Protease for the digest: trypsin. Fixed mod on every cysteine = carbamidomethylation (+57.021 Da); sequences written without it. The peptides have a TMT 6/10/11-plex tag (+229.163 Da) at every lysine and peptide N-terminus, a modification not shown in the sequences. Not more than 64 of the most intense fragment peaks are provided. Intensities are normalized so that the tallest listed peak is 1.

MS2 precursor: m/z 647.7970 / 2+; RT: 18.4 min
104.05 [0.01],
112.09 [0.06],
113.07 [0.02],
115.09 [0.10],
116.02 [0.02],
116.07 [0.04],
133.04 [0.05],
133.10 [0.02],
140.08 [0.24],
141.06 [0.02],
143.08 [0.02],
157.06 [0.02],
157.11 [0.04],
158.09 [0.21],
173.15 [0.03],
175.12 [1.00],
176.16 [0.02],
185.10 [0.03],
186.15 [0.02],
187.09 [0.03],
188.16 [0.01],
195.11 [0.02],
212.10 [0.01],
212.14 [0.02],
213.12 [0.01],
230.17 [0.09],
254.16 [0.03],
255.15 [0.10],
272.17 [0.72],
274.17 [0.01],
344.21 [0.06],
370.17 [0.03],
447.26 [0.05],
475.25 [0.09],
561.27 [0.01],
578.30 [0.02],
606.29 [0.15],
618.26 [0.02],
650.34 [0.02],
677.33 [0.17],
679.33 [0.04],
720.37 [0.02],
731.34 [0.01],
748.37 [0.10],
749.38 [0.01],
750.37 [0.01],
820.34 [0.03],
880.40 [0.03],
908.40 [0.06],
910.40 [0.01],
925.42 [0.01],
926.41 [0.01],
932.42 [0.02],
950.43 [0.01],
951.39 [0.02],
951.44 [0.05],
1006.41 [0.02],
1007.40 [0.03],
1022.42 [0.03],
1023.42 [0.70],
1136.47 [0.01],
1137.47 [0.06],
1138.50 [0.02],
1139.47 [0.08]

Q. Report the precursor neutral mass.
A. Using (m/z − 1.00728) × 2, the mass is 1293.579 Da.

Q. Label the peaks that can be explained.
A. y1 +R = 175.12, y2 +P = 272.17, y7 = 820.34, y8 +M = 951.39, b1 +N = 344.21, b2 +M = 475.25, b3 +M = 606.29, b6 +CAA = 908.40, b7 +D = 1023.42, y1-H2O = 157.11, y1-NH3 = 158.09, y2-H2O = 254.16, y2-NH3 = 255.15, y3-NH3 = 370.17, b7-NH3 = 1006.41, a2 = 447.26, a3 = 578.30, a6 = 880.40, int(AA-CO) = 115.09, int(AA) = 143.08, imm. M = 104.05, imm. R-NH3 = 112.09, imm. C(cam) = 133.04, cleaved tag = 230.17

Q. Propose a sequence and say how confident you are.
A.
* NMMCAADPR (0.90)
* NMMACADPR (0.10)
The order of two neighbouring residues is in doubt.

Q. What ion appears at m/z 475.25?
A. At m/z 475.25 the ion is b2, which denotes the first 2 residues (NM), charge 1+.

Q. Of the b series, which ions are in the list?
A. b1, b2, b3, b6 and b7.